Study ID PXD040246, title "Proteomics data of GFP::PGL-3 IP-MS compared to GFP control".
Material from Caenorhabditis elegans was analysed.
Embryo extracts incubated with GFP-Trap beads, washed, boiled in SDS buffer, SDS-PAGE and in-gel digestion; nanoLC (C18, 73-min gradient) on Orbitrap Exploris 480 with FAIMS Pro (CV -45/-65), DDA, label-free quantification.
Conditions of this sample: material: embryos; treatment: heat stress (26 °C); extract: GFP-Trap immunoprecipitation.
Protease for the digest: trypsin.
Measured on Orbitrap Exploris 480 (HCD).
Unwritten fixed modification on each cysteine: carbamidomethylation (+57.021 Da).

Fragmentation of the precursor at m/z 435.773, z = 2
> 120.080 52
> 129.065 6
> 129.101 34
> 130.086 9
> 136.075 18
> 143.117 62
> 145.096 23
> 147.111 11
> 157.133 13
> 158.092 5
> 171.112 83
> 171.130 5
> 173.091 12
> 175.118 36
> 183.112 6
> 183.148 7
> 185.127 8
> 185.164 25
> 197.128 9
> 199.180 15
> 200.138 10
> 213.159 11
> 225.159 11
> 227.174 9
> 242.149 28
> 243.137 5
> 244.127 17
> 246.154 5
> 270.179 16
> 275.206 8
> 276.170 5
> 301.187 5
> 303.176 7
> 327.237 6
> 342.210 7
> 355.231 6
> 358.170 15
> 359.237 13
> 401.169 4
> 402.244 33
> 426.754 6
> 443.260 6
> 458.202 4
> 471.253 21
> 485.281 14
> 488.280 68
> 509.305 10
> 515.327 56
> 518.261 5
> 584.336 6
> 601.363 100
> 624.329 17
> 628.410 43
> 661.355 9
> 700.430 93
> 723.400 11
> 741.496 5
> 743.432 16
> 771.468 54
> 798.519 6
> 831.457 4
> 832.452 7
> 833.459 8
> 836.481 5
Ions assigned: 143.117 a2, 157.133 int LA-CO, 158.092 y1-NH3, 171.112 b2, 175.118 y1, 185.127 int LA, 185.164 int VI-CO, 213.159 int VI, 246.154 y2, 270.179 b3, 301.187 y5^2, 342.210 y3-NH3, 359.237 y3, 471.253 y4-NH3, 488.280 y4, 584.336 y5-NH3, 601.363 y5, 700.430 y6, 771.468 y7
Top candidate: VAVIELAR (prob. 99%)
Chemical formula: C39H71N11O11; Share of listed intensity explained: 51%; Backbone bonds with an ion: 7 of 7; Taxon: Caenorhabditis elegans; Residues the ladder does not order: none